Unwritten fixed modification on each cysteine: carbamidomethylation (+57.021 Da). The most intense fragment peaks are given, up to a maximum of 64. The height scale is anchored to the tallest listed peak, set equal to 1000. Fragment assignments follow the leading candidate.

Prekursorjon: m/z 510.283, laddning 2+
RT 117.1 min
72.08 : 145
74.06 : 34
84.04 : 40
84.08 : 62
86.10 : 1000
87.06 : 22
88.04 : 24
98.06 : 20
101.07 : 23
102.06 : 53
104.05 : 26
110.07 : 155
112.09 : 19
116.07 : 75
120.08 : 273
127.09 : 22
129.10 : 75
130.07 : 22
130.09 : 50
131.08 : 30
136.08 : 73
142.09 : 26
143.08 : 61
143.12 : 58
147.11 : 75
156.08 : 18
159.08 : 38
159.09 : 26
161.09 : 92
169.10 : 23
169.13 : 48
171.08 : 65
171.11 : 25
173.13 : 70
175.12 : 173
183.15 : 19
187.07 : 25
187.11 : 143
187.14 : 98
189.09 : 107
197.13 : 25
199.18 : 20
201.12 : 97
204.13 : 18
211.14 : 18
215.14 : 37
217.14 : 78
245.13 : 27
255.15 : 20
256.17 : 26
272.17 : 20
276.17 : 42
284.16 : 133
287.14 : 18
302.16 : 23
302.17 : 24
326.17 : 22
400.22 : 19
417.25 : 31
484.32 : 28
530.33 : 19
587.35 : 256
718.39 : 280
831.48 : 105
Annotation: 86.10 [immonium L/I]; 718.39 [y_6]; 587.35 [y_5]; 175.12 [y_1]; 284.16 [b_3-H2O]; 189.09 [b_2]; 831.48 [y_7]; 187.14 [internal TI-CO]; 161.09 [a_2]; 217.14 [internal IM-CO]; 171.08 [b_2-H2O]; 143.12 [internal GL-CO]; 102.06 [immonium E]; 84.04 [immonium E-H2O]; 215.14 [internal TI]; 74.06 [immonium T]; 417.25 [y_3]; 245.13 [internal IM]; 104.05 [immonium M]; 197.13 [internal TI-H2O]; 171.11 [internal GL]; 302.17 [b_3]; 112.09 [immonium R-NH3]; 400.22 [y_3-NH3]; 530.33 [y_4]; 287.14 [y_2-NH3]
Likeliest peptide: STIMGLLER (secure, 99%)
Chemical formula: C43H78N12O14S | Calculated mass: 1018.5481 Da | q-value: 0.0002 | From protein: ABC-type xenobiotic transporter (pgp-2, A0A0K3AQN5) | Residues: 1094-1102 | Neutral mass: 1018.551 Da | Residues whose order the peaks leave open: S1-T2, L7-E8

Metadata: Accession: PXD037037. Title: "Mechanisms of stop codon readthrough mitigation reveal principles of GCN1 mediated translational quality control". The study's record names Caenorhabditis elegans and Homo sapiens. Proteins were subjected to digestion with trypsin. Note that the data were acquired on Q Exactive HF with HCD fragmentation.